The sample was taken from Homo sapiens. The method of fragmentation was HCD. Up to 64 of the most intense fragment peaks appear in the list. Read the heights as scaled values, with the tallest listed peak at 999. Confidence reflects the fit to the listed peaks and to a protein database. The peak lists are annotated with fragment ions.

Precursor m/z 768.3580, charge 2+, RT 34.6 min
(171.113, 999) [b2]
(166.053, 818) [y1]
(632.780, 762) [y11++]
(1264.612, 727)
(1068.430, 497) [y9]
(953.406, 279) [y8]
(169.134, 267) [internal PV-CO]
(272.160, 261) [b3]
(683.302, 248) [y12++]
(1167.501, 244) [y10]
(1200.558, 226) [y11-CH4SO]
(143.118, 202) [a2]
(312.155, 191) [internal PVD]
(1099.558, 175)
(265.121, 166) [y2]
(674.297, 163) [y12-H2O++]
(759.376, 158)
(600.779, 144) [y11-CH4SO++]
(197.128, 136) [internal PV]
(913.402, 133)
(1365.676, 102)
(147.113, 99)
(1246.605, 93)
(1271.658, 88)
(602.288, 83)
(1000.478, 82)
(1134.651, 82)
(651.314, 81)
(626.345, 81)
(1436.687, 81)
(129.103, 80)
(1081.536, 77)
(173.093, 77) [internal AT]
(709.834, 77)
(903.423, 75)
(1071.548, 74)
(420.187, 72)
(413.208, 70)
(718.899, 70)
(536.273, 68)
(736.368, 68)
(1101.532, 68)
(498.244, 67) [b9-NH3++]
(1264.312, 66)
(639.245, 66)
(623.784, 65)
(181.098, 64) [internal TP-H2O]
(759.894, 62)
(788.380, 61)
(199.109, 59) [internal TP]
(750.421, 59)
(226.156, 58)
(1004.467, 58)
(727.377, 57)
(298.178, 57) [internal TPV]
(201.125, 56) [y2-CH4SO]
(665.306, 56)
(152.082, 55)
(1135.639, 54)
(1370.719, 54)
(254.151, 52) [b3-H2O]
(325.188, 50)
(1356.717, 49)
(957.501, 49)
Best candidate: VATPVDWKDGDSVM(ox) [0.99]
Calculated mass: 1534.6974 Da
Error: +2.7 ppm
Intensity explained: 61%
Source protein: Peroxiredoxin-6 (PRDX6, P30041)
Protein's organism: Homo sapiens